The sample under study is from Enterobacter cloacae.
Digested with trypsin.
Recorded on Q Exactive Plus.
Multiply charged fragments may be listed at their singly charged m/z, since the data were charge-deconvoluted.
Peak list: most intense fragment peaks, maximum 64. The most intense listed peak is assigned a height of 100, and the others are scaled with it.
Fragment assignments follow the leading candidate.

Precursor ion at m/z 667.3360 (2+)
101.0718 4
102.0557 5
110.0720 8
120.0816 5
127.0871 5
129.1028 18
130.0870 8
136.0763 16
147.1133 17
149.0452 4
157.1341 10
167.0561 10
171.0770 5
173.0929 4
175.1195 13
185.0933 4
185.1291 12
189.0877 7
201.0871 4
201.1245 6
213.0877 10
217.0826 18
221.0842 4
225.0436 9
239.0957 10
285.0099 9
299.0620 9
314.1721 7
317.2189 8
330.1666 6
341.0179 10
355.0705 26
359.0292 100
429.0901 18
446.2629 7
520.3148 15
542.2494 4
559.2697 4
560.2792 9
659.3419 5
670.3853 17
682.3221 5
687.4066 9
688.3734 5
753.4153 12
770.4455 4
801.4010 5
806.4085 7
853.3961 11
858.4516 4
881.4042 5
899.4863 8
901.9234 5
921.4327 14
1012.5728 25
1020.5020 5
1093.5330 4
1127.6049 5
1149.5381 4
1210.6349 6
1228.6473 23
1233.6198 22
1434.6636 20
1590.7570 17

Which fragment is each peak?
y1 at 147.11, y4 at 520.31, y7 at 806.41, y8 at 921.43, y9 at 1020.50, y10 at 1149.54, b2 at 185.13, b3 at 314.17, y1-H2O at 129.10, y1-NH3 at 130.09, a2 at 157.13, imm(E) at 102.06, imm(Y) at 136.08

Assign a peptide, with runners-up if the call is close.
IAEVDGNDPLYK (0.99)